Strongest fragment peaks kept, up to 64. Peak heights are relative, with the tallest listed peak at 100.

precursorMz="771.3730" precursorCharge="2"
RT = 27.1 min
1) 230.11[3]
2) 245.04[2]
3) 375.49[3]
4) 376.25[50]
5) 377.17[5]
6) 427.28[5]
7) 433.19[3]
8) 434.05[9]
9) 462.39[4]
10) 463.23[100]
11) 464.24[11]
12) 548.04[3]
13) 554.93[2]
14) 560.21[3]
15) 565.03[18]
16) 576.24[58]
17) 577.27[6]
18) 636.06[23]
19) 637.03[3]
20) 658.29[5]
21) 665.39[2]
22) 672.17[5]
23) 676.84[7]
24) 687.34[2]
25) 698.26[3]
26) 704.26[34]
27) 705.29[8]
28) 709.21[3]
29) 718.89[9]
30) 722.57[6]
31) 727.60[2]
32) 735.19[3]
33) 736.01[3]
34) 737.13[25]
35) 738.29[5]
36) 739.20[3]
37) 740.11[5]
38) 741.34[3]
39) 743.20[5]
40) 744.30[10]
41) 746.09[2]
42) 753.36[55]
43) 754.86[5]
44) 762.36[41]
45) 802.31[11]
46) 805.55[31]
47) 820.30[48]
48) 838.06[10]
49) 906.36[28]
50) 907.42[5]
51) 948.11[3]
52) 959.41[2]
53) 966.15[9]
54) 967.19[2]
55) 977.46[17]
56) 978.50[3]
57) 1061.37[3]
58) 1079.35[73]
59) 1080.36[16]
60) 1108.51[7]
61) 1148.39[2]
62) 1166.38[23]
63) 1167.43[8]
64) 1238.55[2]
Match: [Acetyl]-M[Oxidation]DEMATTQISK[TMT6plex] (confidence 99%)
Chemical formula: C60[13C]4H109N14[15N]O24S2
Calculated mass: 1540.7316 Da
Mass error: -0.1 ppm
Explained intensity: 75%
Organism: Homo sapiens
Residues the ladder does not order: D2-E3
Peak labels: 376.25 = y1 | 377.17 = y1+i | 434.05 = b3 | 463.23 = y2 | 464.24 = y2+i | 548.04 = b4-NH3 | 565.03 = b4 | 576.24 = y3 | 577.27 = y3+i | 636.06 = b5 | 637.03 = b5+i | 676.84 = y10²⁺ | 687.34 = y4-NH3 | 704.26 = y4 | 705.29 = y4+i | 709.21 = a6 | 737.13 = b6 | 738.29 = b6+i | 762.36 = precursor-H2O²⁺ | 805.55 = y5 | 838.06 = b7 | 906.36 = y6 | 907.42 = y6+i | 959.41 = y7-H2O | 966.15 = b8 | 967.19 = b8+i | 977.46 = y7 | 978.50 = y7+i | 1061.37 = b9-H2O | 1079.35 = b9 | 1080.36 = b9+i | 1108.51 = y8 | 1148.39 = b10-H2O | 1166.38 = b10 | 1167.43 = b10+i

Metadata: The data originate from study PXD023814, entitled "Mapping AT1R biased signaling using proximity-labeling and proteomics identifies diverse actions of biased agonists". The material is from Homo sapiens. Conditions of this sample: material: cells (streptavidin-enriched proximity-labeled proteins); genotype: doxycycline-inducible AT1R-APEX overexpression; extract: biotin-streptavidin enrichment; method: TMT multiplexed labeling, Orbitrap. The proteins had been digested by trypsin. Fragment ions were generated by CID. Fragments were measured at unit resolution, so match them within 0.5 m/z.